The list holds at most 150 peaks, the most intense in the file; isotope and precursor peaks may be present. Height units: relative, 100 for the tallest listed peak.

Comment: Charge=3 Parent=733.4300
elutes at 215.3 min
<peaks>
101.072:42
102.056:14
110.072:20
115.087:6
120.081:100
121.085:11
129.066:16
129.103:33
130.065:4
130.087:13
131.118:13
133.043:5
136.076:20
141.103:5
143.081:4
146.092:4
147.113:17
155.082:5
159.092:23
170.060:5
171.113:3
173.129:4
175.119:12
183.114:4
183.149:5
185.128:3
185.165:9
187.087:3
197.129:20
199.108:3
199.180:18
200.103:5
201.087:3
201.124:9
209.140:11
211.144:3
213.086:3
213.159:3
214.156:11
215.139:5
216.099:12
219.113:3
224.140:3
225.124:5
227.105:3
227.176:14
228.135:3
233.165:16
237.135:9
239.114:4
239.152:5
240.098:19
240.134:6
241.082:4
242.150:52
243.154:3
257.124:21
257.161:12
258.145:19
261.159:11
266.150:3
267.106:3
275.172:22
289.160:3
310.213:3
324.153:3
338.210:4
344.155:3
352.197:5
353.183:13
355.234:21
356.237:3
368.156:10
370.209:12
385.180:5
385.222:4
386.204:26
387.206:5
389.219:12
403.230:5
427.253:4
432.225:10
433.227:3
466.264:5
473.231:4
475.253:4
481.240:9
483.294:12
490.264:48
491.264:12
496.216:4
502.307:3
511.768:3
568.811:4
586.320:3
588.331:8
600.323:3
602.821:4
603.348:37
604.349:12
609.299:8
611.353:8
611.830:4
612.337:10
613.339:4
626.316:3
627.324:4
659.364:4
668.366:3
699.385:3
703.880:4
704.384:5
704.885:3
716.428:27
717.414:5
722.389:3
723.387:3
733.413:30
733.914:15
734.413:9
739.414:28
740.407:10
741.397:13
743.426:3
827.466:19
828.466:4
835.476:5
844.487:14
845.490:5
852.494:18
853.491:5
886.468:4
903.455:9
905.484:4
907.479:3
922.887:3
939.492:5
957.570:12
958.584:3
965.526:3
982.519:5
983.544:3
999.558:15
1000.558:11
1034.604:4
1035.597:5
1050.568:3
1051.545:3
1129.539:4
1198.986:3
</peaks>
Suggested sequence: LLQQQQLFLQLQILSQQK selected as M+1
Certainty: fairly confident, 90%
Not ruled out: none found
Modifications: none | Chemical formula: C100H169N27O28 | Cleavages seen: 15 of 17 | Species: Homo sapiens | Residues the ladder does not order: L9-Q10
Assigned peaks: y1 = 147.113 | y2 = 275.172 | y3 = 403.230 | y4 = 490.264 | y5 = 603.348 | y6 = 716.428 | y7 = 844.487 | y8 = 957.570 | b2 = 227.176 | b3 = 355.234 | b4 = 483.294 | b5 = 611.353 | b6 = 739.414 | b7 = 852.494 | b8 = 999.558 | y1-H2O = 129.103 | y1-NH3 = 130.087 | y2-H2O = 257.161 | y2-NH3 = 258.145 | y3-H2O = 385.222 | y3-NH3 = 386.204 | y4-NH3 = 473.231 | y5-NH3 = 586.320 | y7-NH3 = 827.466 | b3-NH3 = 338.210 | b4-NH3 = 466.264 | b6-NH3 = 722.389 | b7-NH3 = 835.476 | a2 = 199.180 | internal LS-CO = 173.129 | internal LS-H2O = 183.114 | internal LS = 201.124 | internal LQ-CO = 214.156 | internal SQ = 216.099 | internal LF-CO = 233.165 | internal LQ = 242.150 | internal QQ = 257.124 | internal LF = 261.159 | internal SQQ = 344.155 | internal LQQ = 370.209 | internal QLF = 389.219 | Q immonium = 101.072 | F immonium = 120.081 | F immonium iso1 = 121.085 | internal LQ iso1 = 243.154 | b3 iso1 = 356.237 | y3-NH3 iso1 = 387.206 | y4 iso1 = 491.264 | y5 iso1 = 604.349 | b6-NH3 iso1 = 723.387 | y7-NH3 iso1 = 828.466 | y7 iso1 = 845.490 | b7 iso1 = 853.491 | b8 iso1 = 1000.558

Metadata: Organism of origin: Homo sapiens. Sample conditions: strain: ZR-75-1; material: cultured breast cancer cells; health: breast carcinoma cell line; method: label-free LC-MS/MS, Q Exactive. The enzyme used for digestion was trypsin. Fragmented by HCD.